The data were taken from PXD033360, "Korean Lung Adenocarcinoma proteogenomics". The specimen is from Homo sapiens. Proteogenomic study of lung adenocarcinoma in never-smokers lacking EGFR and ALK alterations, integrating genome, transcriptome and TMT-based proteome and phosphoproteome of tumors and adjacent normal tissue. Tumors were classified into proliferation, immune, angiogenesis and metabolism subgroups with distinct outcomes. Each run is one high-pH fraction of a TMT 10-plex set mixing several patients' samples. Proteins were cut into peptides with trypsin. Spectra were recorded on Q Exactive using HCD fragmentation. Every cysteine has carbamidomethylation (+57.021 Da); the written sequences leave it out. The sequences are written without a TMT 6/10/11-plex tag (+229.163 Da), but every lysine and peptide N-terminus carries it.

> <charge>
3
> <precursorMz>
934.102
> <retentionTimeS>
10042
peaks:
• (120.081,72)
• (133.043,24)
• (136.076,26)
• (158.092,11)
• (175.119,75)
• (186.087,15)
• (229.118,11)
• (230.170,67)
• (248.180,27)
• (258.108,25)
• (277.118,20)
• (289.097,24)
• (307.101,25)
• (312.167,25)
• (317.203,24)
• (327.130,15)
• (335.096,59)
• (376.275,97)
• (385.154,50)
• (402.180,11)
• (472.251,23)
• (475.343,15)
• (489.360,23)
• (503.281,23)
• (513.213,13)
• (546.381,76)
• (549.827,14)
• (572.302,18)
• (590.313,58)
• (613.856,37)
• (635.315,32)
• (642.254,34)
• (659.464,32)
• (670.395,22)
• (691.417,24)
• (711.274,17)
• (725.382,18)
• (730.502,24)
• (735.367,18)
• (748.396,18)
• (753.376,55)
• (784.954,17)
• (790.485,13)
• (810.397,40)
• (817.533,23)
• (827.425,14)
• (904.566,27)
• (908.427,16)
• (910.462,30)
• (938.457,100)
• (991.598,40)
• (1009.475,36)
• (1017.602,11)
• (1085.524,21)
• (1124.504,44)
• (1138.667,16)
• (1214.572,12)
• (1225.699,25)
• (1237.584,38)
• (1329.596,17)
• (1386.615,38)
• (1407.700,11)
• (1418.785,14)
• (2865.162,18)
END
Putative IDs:
- SWSYGQFEDGILDTCLYVM[+15.9949]DR	0.99
Modifications: oxidation on M19
Bond coverage: 11 of 20
Protein match: Coagulation factor XIII A chain (F13A1, P00488)
Protein positions: 225-245
Order taken from the database: I11-D20
Peak labels:
  938.457 b6
  175.119 y1
  120.081 immonium F
  230.170 cleaved tag
  590.313 b3
  753.376 b4
  1124.504 y9-CH4SO
  810.397 b5
  1237.584 y10-CH4SO
  1386.615 b10
  1009.475 y8-CH4SO
  635.315 y5-CH4SO
  910.462 a6
  136.076 immonium Y
  133.043 immonium C(cam)
  317.203 b1
  503.281 b2
  472.251 y4-CH4SO
  1085.524 b7
  748.396 y6-CH4SO
  735.367 b4-H2O
  725.382 a4
  572.302 b3-H2O
  1329.596 b9
  908.427 y7-CH4SO
  1214.572 b8
  158.092 y1-NH3
  1407.700 y12-CH4SO